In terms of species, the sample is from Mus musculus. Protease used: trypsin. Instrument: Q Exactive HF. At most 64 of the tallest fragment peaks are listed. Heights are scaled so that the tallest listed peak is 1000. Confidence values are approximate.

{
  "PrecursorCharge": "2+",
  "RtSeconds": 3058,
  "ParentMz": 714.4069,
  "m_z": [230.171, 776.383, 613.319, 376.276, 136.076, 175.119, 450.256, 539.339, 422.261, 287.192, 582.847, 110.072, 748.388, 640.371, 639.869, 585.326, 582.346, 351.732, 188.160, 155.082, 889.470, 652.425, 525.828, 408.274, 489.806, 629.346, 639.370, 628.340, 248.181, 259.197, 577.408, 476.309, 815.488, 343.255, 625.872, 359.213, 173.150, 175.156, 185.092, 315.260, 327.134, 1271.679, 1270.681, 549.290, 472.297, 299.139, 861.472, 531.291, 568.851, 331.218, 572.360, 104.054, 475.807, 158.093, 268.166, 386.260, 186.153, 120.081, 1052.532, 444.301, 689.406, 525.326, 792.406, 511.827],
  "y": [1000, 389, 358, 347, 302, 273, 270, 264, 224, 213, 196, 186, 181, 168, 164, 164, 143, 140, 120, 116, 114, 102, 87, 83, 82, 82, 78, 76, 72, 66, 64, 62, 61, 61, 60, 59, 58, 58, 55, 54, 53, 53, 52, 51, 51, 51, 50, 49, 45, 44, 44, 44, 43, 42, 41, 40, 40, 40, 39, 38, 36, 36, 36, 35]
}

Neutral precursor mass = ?
1426.799 Da = 2 × (m/z − 1.00728).

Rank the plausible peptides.
[TMT6plex]-GYYYIYK[TMT6plex] 0.99

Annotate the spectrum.
cleaved tag 230.171, b_4 776.383, b_3 613.319, y_1 376.276, Imm-Y 136.076, b_2 450.256, y_2 539.339, a_2 422.261, b_1 287.192, a_4 748.388, a_3 585.326, b_5 889.470, y_3 652.425, a_1 259.197, y_4 815.488, a_5 861.472, b_6 1052.532

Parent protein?
Voltage-dependent L-type calcium channel subunit alpha-1S (Cacna1s, Q02789), residues 970 to 976.

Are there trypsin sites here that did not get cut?
No, none.